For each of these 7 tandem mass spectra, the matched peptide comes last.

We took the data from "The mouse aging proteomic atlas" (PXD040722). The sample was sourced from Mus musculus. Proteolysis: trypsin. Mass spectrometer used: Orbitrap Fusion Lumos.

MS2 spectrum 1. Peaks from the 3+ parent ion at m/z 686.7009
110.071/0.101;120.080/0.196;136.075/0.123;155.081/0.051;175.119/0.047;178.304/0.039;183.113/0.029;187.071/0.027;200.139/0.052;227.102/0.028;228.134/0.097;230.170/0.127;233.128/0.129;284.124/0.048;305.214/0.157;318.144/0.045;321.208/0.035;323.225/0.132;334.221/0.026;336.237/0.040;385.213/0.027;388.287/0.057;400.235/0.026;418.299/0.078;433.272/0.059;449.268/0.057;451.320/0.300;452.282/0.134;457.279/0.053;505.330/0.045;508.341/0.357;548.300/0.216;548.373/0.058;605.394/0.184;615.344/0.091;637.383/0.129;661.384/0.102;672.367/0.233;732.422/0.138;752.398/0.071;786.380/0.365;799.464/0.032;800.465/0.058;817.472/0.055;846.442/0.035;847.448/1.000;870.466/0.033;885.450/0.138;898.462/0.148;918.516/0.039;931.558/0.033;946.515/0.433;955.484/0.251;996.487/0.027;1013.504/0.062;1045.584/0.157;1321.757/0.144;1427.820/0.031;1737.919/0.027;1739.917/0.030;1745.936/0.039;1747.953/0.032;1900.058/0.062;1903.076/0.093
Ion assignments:
187.071 → internal-AD
200.139 → internal-VQ-CO
228.134 → internal-VQ
305.214 → cleaved tag
433.272 → b1
451.320 → y1
508.341 → y2
548.300 → b2
637.383 → y3
661.384 → b3
732.422 → b4
786.380 → y4
847.448 → b5
885.450 → y5
918.516 → a6
946.515 → b6
996.487 → y6-NH3
1013.504 → y6
1045.584 → b7
Best match: [+304.2071]-QDLADVVQVC[+45.9877]EGK[+304.2071]
Certainty: 0.90
Source protein: Cytoplasmic dynein 1 heavy chain 1 (Dync1h1, Q9JHU4) | Neutral mass: 2057.081 Da

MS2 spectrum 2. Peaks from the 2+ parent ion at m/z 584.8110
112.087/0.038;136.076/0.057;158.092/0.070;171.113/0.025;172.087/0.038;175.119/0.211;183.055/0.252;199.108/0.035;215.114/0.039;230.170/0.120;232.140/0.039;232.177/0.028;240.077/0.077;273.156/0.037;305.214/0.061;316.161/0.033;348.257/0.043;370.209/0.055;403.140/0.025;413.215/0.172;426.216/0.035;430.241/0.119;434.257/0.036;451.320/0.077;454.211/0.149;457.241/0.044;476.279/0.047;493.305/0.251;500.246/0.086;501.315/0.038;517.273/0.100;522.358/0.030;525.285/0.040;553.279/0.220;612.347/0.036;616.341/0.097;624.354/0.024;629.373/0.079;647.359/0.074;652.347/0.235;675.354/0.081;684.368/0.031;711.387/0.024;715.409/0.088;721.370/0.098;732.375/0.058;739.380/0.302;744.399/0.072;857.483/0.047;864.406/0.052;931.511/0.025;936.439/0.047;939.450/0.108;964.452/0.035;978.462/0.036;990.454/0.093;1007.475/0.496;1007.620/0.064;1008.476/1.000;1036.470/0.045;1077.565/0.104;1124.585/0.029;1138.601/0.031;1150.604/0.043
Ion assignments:
112.087 → immonium R-NH3
158.092 → y1-NH3
175.119 → y1
215.114 → y2-NH3
232.140 → y2
305.214 → cleaved tag
316.161 → y3-NH3
413.215 → y4-NH3
426.216 → a1
430.241 → y4
454.211 → b1
500.246 → y5-NH3
517.273 → y5
525.285 → a2
553.279 → b2
616.341 → y6
624.354 → a3
652.347 → b3
711.387 → a4
715.409 → y7
721.370 → b4-H2O
739.380 → b4
Best match: [+304.2071]-C[+45.9877]VVSPTGR
Certainty: 0.90
Source protein: Lysophospholipase-like protein 1 (Lyplal1, Q3UFF7) | Neutral mass: 1167.607 Da

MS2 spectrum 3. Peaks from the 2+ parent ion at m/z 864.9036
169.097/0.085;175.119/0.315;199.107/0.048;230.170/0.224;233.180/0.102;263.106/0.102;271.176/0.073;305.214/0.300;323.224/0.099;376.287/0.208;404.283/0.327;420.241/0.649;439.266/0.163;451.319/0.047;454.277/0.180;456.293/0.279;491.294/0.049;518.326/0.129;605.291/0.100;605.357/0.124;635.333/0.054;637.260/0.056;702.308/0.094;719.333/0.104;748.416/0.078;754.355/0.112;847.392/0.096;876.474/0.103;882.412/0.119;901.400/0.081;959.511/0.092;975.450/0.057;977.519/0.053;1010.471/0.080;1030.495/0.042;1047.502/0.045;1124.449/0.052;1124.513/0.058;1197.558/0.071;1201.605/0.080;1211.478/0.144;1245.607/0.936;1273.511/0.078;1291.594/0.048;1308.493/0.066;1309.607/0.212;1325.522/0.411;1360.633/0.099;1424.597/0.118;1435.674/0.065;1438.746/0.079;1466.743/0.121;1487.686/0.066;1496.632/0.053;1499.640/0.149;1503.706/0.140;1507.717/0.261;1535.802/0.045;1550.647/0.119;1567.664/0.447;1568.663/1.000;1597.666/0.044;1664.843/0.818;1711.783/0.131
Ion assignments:
175.119 → y1
271.176 → y2-NH3
305.214 → cleaved tag
376.287 → a1
404.283 → b1
439.266 → y4-NH3
456.293 → y4
518.326 → b2
605.291 → y5
605.357 → b3
702.308 → y6-NH3
719.333 → y6
754.355 → b4
847.392 → y7
882.412 → b5
975.450 → y8
1010.471 → b6
1124.449 → y9
1124.513 → b7
1211.478 → y10
1273.511 → b8
1308.493 → y11-NH3
1325.522 → y11
Best match: [+304.2071]-VNSC[+45.9877]QQNC[+45.9877]PAIR
Certainty: 0.90
Neutral mass: 1727.793 Da

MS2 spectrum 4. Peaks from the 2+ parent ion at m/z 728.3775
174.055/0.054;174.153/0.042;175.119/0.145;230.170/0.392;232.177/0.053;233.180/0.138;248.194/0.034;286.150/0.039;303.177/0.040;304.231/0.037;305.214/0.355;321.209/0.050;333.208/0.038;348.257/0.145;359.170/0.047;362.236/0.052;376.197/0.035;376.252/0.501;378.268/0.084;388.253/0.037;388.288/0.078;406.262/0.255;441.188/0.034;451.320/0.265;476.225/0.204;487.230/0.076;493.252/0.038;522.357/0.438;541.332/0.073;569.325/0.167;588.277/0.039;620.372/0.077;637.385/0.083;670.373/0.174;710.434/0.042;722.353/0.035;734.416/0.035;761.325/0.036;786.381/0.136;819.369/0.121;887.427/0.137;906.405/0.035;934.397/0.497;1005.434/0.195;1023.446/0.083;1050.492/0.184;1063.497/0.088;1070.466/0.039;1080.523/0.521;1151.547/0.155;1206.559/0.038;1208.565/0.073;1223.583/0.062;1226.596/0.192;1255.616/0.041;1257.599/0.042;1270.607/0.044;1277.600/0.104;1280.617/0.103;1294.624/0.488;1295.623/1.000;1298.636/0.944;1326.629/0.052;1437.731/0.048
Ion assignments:
305.214 → cleaved tag
378.268 → a1
406.262 → b1
451.320 → y1
522.357 → y2
541.332 → a2
569.325 → b2
637.385 → y3
670.373 → b3
786.381 → y4
819.369 → b4
887.427 → y5
906.405 → a5
934.397 → b5
1005.434 → b6
1050.492 → y6
Best match: [+304.2071]-TYTC[+45.9877]DAK[+304.2071]
Certainty: 0.90
Source protein: Titin (Ttn, A2ASS6) | Neutral mass: 1454.740 Da

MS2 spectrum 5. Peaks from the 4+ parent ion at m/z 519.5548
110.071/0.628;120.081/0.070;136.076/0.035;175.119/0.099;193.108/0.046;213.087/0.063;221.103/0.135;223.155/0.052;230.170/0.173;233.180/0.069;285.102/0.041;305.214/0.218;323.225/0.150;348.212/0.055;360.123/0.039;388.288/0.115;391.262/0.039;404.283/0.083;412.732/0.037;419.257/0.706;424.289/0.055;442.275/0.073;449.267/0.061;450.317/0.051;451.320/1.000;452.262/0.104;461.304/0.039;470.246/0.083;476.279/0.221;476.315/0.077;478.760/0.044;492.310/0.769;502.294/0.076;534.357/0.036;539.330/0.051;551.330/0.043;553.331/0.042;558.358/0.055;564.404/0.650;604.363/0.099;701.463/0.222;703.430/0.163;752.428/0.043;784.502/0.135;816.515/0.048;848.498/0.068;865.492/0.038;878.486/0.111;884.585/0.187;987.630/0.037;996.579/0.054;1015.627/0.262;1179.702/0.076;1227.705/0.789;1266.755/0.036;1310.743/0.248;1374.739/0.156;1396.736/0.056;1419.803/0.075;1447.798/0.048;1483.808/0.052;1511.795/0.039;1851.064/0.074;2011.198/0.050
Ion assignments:
110.071 → immonium H
120.081 → immonium F
213.087 → internal-PD
285.102 → internal-M(ox)H
305.214 → cleaved tag
360.123 → internal-PDM(ox)
424.289 → a1
451.320 → y1
564.404 → y2
701.463 → y3
784.502 → y4-CH4SO
848.498 → y4
884.585 → b2
987.630 → a3
996.579 → y6-CH4SO
1015.627 → b3
1227.705 → b5
1310.743 → b6-CH4SO
1374.739 → b6
1447.798 → b7-CH4SO
1483.808 → a7
1511.795 → b7
Best match: (tmtpro)-FK(tmtpro)MPDM(ox)HIK(tmtpro)
Certainty: 0.99
Molecular formula: C76[13C]21H158N16[15N]6O22S2 | Calculated mass: 2074.1889 Da | Share of listed intensity explained: 53% | Source protein: AHNAK nucleoprotein (Ahnak, E9Q616) | Neutral mass: 2074.190 Da

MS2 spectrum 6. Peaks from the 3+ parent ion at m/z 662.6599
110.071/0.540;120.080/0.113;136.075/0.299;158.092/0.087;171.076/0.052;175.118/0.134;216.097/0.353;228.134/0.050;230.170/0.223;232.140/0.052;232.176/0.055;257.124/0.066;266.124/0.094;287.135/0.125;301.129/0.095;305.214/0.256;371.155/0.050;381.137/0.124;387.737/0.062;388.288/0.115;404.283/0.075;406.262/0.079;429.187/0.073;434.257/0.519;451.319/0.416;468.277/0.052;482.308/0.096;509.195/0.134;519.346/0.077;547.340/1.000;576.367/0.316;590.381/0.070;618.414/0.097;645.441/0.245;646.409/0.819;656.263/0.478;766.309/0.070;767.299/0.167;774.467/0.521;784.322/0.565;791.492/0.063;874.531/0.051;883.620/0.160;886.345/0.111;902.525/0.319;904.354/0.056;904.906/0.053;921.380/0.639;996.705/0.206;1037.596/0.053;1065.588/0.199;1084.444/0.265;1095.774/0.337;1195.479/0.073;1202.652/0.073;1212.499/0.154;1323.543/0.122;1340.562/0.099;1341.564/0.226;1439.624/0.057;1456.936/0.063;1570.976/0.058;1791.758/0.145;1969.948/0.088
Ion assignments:
110.071 → immonium H
120.080 → immonium F
136.075 → immonium Y
158.092 → y1-NH3
175.118 → y1
228.134 → internal-VQ
232.140 → y2
257.124 → internal-QQ
266.124 → internal-HQ
301.129 → internal-YH
305.214 → cleaved tag
381.137 → y3
406.262 → a1
429.187 → internal-QYH
434.257 → b1
509.195 → y4
519.346 → a2
547.340 → b2
618.414 → a3
646.409 → b3
656.263 → y5
767.299 → y6-NH3
774.467 → b4
784.322 → y6
874.531 → a5
902.525 → b5
904.354 → y7-NH3
921.380 → y7
1037.596 → a6
1065.588 → b6
1084.444 → y8
1195.479 → y9-NH3
1202.652 → b7
1212.499 → y9
1323.543 → y10-NH3
1340.562 → y10
1439.624 → y11
Best match: [+304.2071]-ELVQQYHQFQC[+45.9877]GR
Certainty: 0.90
Source protein: BRISC and BRCA1-A complex member 2 (Babam2, Q8K3W0) | Neutral mass: 1984.958 Da

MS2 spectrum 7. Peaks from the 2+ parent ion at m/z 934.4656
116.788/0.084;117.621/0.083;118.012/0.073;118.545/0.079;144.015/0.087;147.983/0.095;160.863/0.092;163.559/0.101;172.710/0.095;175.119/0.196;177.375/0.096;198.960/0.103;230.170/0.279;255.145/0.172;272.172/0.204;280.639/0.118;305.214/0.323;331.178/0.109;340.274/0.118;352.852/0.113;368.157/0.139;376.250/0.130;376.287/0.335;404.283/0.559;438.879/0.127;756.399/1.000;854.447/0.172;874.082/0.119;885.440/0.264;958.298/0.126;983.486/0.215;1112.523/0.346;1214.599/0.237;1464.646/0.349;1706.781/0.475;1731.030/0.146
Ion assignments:
175.119 → y1
255.145 → y2-NH3
272.172 → y2
305.214 → cleaved tag
376.287 → a1
404.283 → b1
756.399 → y7
854.447 → b5
885.440 → y8
983.486 → b6
1112.523 → b7
1214.599 → y11
1464.646 → y13
Best match: [+304.2071]-VC[+45.9877]TSLEEPSNSVPR
Certainty: 0.90
Source protein: Nesprin-2 (Syne2, Q6ZWQ0) | Neutral mass: 1866.917 Da